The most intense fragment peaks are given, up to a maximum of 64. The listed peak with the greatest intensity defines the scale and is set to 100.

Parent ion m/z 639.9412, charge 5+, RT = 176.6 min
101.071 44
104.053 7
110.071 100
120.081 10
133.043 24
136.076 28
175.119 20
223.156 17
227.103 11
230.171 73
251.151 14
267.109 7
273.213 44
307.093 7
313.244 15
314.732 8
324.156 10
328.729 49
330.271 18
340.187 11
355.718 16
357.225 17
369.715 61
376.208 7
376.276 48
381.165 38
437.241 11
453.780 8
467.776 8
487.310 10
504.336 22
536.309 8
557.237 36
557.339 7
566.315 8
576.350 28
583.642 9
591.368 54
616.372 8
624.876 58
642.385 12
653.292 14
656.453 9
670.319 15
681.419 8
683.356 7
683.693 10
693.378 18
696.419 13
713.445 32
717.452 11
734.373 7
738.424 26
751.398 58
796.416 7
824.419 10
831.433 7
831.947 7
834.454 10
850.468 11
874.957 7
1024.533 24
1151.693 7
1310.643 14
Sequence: (tmt)-C(triox)K(tmt)PVNTFVHESLADVQAVC(cam)SQK(tmt)
Reliability: fairly high
Modified residues: a TMT 6/10/11-plex tag on the N-terminus, trioxidation on C1, a TMT 6/10/11-plex tag on K2, carbamidomethylation on C19 and a TMT 6/10/11-plex tag on K22
Formula: C129[13C]12H230N33[15N]3O43S2
Calculated mass: 3194.6673 Da
Precursor error: +0.7 ppm
Intensity explained: 50%
Bond coverage: 10 of 21
From protein: Ribonuclease pancreatic (RNASE1, P61823)
Location: 66-87
Neutral mass: 3194.670 Da
Order not shown by the fragments: P3-V4, N5-S11, L12-D14, V15-A17
Marked peaks:
m/z 376.276: y1
m/z 504.336: y2
m/z 591.368: y3
m/z 751.398: y4
m/z 850.468: y5
m/z 381.165: b1
m/z 738.424: b2
m/z 369.715: b2++
m/z 467.776: b4++
m/z 874.957: b11++
m/z 583.642: b11+++
m/z 1024.533: b14++
m/z 683.356: b14+++
m/z 487.310: y2-NH3
m/z 734.373: y4-NH3
m/z 566.315: b6-H2O++
m/z 101.071: imm Q
m/z 110.071: imm H
m/z 120.081: imm F
m/z 133.043: imm C(cam)
m/z 230.171: cleaved tag
m/z 683.693: b14+++ M+1

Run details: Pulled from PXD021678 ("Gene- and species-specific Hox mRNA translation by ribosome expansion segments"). Source species: Mus musculus. Conditions of this sample: strain: C3H/10T1/2; material: cell lysate; extract: 4xS1m aptamer RNA pulldown, RNase A eluate. The proteins had been digested by trypsin. Peptides were fragmented with HCD and the spectra were recorded on LTQ Orbitrap Elite.